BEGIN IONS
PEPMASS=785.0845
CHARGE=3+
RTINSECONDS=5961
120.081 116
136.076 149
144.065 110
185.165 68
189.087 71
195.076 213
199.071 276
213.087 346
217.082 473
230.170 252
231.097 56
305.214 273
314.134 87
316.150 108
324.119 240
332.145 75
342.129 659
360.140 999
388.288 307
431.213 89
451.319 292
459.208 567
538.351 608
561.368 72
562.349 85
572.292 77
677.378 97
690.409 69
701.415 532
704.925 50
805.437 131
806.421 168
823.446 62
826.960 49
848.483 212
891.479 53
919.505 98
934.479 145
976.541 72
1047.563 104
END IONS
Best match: [Acetyl]-TSEVIEDEK[TMTpro]QFYSK[TMTpro]
P(correct): 0.99
Not ruled out: nothing close
Modified residues: acetylation on the N-terminus, a TMTpro tag on K9 and a TMTpro tag on K14 | Formula: C93[13C]14H167N19[15N]4O35 | Calculated mass: 2352.2346 Da | Precursor error: -1.2 ppm | Explained intensity: 81% | Protein match: N-terminal Xaa-Pro-Lys N-methyltransferase 1 (NTMT1, Q9BV86) | Position in protein: 2-15 | Protein's organism: Homo sapiens | Observed mass: 2352.232 Da | Order taken from the database: D7-E8
Identified fragments:
120.08  immonium F
136.08  immonium Y
144.07  b1
189.09  int. SE-CO
199.07  int. SE-H2O
213.09  b2-H2O
217.08  int. SE
231.10  b2
305.21  tag ion
316.15  int. SEV
332.15  a3
342.13  b3-H2O
360.14  b3
431.21  a4
451.32  y1
459.21  b4
538.35  y2
561.37  int. K[TMTpro]Q
562.35  int. EK[TMTpro]
572.29  b5
677.38  int. DEK[TMTpro]
690.41  int. EK[TMTpro]Q
701.42  y3
704.93  y6++
805.44  int. DEK[TMTpro]Q
806.42  int. EDEK[TMTpro]
826.96  y8++
848.48  y4
891.48  y9++
976.54  y5

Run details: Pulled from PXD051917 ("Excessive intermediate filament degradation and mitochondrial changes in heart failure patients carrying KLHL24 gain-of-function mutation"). The material is from Homo sapiens. Proteolytic enzyme: trypsin. Instrument: Orbitrap Exploris 480; fragmentation: HCD.